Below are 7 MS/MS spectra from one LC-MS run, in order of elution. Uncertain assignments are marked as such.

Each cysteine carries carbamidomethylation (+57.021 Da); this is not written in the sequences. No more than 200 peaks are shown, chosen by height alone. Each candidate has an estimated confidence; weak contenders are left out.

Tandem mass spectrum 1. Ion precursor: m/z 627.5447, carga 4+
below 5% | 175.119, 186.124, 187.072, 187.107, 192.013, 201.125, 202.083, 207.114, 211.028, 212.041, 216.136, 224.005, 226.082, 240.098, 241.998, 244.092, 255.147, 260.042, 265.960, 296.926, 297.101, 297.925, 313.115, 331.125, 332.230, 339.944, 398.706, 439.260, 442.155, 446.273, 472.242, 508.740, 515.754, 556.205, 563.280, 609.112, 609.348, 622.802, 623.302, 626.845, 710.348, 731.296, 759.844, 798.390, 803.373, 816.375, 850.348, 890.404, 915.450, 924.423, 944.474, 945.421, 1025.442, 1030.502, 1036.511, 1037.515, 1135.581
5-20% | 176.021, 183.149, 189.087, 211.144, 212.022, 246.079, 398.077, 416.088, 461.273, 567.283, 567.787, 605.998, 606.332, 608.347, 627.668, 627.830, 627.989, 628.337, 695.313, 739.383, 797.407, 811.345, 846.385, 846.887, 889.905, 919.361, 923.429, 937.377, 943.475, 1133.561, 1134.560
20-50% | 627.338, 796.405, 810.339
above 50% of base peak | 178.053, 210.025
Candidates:
1. VSKSPETGEESNEPLIDSSHEHV [90%]
Intensity explained: 20%
Bonds covered: 10 of 22
Residues whose order the peaks leave open: K3-T7, G8-E9, E10-E13, S18-E21, H22-V23
Ions assigned:
187.107	b2
255.147	y2
567.283	y10^2
567.787	y10^2 13C
622.802	y11-18^2
623.302	y11-18^2 13C
695.313	y6
803.373	y22^3
810.339	y7
811.345	y7 13C
889.905	y16^2
890.404	y16^2 13C
915.450	b9
923.429	y8
1036.511	y9
1037.515	y9 13C
1133.561	y10
1134.560	y10 13C
Looks chimeric with: TSSSKDDESFGMFEGKK, 3+, precursor 627.28. Ions: b2 189.087, y3 332.230, y4 461.273, y5 608.347, y6 739.383, y7 796.405, b8 850.348, b9 937.377, y8 943.475, y9 1030.502

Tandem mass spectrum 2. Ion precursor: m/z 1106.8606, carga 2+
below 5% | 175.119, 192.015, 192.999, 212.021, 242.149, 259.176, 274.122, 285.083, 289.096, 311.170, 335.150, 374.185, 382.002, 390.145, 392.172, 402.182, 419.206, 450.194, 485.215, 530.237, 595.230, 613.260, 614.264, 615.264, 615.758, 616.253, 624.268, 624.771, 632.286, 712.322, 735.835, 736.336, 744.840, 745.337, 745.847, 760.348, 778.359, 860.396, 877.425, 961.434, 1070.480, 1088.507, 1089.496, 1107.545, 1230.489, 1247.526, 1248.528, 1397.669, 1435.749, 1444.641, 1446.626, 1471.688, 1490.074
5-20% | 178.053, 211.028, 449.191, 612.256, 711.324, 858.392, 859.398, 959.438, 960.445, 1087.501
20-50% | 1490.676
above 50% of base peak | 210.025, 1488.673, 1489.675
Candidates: none found

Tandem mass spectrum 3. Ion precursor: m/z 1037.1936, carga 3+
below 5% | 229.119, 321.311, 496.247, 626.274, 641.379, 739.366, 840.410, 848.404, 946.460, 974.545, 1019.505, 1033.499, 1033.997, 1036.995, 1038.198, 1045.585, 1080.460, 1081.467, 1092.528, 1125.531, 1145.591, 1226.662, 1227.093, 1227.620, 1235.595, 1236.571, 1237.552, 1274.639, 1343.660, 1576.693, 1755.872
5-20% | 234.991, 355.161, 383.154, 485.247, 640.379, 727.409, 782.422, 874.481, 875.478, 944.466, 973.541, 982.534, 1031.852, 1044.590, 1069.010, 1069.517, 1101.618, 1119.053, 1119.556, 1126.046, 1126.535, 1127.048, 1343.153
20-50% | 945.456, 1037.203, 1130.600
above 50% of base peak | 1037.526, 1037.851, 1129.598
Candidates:
1. GAALLHQEGAREVYACTTHAVFSPPAISR [60%]
2. other [40%]
Ions assigned:
640.379	y6
641.379	y6 13C
727.409	y7
874.481	y8
875.478	y8 13C
973.541	y9
974.545	y9 13C
1033.499	b19^2
1033.997	b19^2 13C
1044.590	y10
1045.585	y10 13C
1069.010	b20^2
1069.517	b20^2 13C
1145.591	y21^2
1227.093	b23-17^2
1235.595	b23^2

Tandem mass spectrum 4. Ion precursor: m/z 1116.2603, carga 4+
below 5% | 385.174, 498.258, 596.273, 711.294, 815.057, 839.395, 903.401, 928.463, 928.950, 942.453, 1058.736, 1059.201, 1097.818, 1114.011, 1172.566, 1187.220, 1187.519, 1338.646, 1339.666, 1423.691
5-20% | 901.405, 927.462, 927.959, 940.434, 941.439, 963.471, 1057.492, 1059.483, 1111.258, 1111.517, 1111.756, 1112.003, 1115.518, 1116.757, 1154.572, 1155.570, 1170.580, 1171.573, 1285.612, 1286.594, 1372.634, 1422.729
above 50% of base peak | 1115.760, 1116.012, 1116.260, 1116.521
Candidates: no confident match

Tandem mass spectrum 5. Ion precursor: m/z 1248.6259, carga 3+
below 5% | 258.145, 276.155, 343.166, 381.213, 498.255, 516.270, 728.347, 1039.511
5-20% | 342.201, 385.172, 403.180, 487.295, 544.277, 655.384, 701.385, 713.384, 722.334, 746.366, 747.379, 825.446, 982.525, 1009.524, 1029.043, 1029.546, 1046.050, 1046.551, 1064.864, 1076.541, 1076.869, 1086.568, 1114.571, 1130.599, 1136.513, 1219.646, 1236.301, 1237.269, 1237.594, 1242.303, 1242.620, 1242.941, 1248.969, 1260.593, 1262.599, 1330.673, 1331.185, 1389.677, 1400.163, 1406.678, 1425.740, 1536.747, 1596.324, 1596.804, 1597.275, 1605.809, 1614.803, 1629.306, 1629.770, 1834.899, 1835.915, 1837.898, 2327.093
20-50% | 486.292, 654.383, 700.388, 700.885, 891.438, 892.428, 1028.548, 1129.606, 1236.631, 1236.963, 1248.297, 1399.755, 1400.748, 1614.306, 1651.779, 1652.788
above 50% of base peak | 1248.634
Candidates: unassigned

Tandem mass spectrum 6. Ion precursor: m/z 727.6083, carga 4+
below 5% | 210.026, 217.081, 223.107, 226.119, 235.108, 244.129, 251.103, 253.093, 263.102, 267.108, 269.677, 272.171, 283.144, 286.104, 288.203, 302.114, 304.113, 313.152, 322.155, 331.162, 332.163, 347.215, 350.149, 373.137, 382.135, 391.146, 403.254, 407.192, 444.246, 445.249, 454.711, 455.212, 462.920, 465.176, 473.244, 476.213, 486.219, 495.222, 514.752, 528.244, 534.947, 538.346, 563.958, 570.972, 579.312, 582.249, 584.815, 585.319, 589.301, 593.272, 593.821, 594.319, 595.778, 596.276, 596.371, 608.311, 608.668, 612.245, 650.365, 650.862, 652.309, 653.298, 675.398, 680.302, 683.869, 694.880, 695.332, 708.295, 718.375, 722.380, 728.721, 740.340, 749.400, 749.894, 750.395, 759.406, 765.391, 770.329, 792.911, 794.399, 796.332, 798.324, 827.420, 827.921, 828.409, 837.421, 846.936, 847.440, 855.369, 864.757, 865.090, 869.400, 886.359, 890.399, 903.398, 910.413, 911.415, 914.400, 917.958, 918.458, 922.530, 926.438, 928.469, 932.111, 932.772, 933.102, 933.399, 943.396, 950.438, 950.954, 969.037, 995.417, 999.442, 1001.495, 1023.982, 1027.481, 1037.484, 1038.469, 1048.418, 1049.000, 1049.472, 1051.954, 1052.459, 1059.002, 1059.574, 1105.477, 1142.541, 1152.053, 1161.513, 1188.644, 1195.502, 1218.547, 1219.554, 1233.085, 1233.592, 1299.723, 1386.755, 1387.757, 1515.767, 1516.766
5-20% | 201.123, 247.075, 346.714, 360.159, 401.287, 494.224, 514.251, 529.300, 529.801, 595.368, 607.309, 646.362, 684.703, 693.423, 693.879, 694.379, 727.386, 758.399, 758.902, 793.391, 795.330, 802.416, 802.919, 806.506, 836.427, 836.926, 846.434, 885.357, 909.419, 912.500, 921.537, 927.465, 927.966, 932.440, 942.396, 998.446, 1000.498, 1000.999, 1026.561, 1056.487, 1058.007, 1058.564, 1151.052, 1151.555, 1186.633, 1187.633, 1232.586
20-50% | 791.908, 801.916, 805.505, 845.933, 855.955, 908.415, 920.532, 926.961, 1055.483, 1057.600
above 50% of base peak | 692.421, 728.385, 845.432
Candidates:
1. ISDKYWDFYSSESLEHDLPGHLLR [90%]
Intensity explained: 66%
Bonds covered: 22 of 23
Residues whose order the peaks leave open: L23-R24
Ions assigned:
201.123	b2
217.081	int. SE
223.107	int. YS-28
235.108	int. DF-28
244.129	int. DK
251.103	int. YS
253.093	int. HD
263.102	int. DF
267.108	int. EH
269.677	y4^2
286.104	int. SSE-18
288.203	y2
302.114	int. WD
304.113	int. SSE
313.152	int. SDK-18
322.155	int. YW-28
331.162	int. SDK
332.163	int. SDK 13C
346.714	y6^2
347.215	y6^2 13C
350.149	int. YW
382.135	int. EHD
391.146	int. SSES
401.287	y3
403.254	y7^2
407.192	int. DKY
444.246	b4
445.249	b4 13C
454.711	b7^2
455.212	b7^2 13C
462.920	y12^3
465.176	int. YWD
494.224	int. SDKY
495.222	int. LEHD
528.244	b8^2
529.300	y9^2
529.801	y9^2 13C
534.947	y14^3
538.346	y4
563.958	y15^3
579.312	a5
584.815	y10-18^2
585.319	y10-18^2 13C
589.301	b5-18
593.272	int. DKYW
593.821	y10^2
594.319	y10^2 13C
595.368	y5
596.371	y5 13C
607.309	b5
608.311	b5 13C
612.245	int. YWDF
650.365	y11^2
650.862	y11^2 13C
653.298	b10^2
675.398	y6-17
692.421	y6
693.423	y6 13C
693.879	y12^2
694.379	y12^2 13C
694.880	y12^2 13C2
749.400	y13-18^2
758.399	y13^2
758.902	y13^2 13C
759.406	y13^2 13C2
765.391	a6
793.391	b6
794.399	b6 13C
801.916	y14^2
802.416	y14^2 13C
802.919	y14^2 13C2
805.505	y7
806.506	y7 13C
836.427	y15-18^2
836.926	y15-18^2 13C
837.421	y15-18^2 13C2
845.432	y15^2
845.933	y15^2 13C
846.434	y15^2 13C2
846.936	y15^2 13C3
864.757	y21^3
865.090	y21^3 13C
890.399	b7-18
908.415	b7
909.419	b7 13C
917.958	y16-18^2
918.458	y16-18^2 13C
920.532	y8
921.537	y8 13C
926.961	y16^2
927.465	y16^2 13C
927.966	y16^2 13C2
928.469	y16^2 13C3
932.111	y23^3
932.440	y23^3 13C
932.772	y23^3 13C2
933.102	y23^3 13C3
1000.498	y17^2
1000.999	y17^2 13C
1001.495	y17^2 13C2
1049.000	y18-18^2
1051.954	b17^2
1052.459	b17^2 13C
1055.483	b8
1056.487	b8 13C
1057.600	y9
1058.007	y18^2
1142.541	y19-17^2
1151.052	y19^2
1151.555	y19^2 13C
1152.053	y19^2 13C2
1186.633	y10
1187.633	y10 13C
1188.644	y10 13C2
1218.547	b9
1219.554	b9 13C
1232.586	y20^2
1233.085	y20^2 13C
1233.592	y20^2 13C2
1299.723	y11
1386.755	y12
1387.757	y12 13C

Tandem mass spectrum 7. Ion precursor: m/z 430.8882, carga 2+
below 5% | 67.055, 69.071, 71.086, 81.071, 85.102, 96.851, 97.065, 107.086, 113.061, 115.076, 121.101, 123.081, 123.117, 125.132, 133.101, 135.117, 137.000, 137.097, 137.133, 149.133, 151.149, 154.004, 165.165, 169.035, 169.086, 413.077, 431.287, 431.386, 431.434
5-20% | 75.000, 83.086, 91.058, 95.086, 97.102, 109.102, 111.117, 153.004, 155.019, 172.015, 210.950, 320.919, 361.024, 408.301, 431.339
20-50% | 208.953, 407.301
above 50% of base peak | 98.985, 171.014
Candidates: no peptide assigned

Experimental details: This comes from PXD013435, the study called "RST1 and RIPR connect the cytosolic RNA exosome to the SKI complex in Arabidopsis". The sample is from Arabidopsis thaliana. The sample: strain: Col-0; material: flower buds. Protease used: trypsin. Instrument: Q Exactive.